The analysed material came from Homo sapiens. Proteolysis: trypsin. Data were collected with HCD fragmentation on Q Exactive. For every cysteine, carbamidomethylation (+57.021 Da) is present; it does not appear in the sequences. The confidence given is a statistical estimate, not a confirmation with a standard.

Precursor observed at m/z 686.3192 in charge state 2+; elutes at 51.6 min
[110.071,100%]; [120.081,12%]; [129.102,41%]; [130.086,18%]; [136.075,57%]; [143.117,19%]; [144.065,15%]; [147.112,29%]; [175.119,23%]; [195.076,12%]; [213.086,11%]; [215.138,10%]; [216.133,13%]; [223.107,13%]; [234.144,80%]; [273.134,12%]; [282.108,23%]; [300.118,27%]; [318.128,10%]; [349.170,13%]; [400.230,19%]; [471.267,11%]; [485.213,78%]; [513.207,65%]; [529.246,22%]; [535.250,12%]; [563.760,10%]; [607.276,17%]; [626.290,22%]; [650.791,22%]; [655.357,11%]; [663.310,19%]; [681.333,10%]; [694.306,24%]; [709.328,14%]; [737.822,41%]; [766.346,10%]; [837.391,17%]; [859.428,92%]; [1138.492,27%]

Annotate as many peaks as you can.
147.112: y1+, 234.144: y2+, 349.170: y3+, 535.250: y4+, 663.310: y6+, 859.428: y8+, 213.086: b2+, 513.207: b4+, 709.328: b6+, 766.346: b7+, 837.391: b8+, 1138.492: b10+, 129.102: y1-H2O+, 130.086: y1-NH3+, 216.133: y2-H2O+, 195.076: b2-H2O+, 485.213: a4+, 681.333: a6+, 626.290: int PVGAWD, 110.071: immonium H, 136.075: immonium Y

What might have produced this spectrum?
* [Gln->pyro-Glu]-QTYHPVGAWDSK (very high, 99%)

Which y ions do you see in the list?
y1, y2, y3, y4, y6 and y8.

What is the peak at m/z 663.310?
It is y6+ at m/z 663.310: the last 6 residues (GAWDSK), charge 1+.

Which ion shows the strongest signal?
Peak at m/z 110.071, assigned immonium H: the immonium ion of histidine.

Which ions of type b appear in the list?
b2, b4, b6, b7, b8 and b10.